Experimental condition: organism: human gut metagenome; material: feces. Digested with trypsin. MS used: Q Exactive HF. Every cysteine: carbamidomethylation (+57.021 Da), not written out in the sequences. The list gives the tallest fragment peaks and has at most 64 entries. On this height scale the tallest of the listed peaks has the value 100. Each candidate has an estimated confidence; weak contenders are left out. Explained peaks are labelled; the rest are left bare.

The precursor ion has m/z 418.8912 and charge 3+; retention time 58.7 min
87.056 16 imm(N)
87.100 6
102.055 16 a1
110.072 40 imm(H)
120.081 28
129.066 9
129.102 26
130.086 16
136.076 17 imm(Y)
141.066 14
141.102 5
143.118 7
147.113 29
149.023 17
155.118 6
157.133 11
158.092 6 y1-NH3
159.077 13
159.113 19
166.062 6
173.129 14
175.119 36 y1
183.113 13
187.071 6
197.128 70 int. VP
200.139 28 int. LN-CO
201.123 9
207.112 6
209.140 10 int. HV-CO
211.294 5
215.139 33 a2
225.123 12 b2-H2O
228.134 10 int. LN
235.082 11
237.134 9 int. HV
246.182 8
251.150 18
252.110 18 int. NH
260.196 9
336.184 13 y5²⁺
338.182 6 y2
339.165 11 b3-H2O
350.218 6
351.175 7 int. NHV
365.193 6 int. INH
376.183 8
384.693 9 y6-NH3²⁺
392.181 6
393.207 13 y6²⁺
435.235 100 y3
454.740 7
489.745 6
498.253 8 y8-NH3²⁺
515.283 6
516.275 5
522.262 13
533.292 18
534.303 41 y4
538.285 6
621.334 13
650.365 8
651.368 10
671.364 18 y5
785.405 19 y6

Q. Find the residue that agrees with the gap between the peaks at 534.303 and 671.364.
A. Taking the difference yields 137.061, in agreement with histidine (H), residue mass 137.059.

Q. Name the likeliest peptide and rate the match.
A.
- ELNINHVPYR	confident, 99%

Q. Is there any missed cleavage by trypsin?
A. No, none.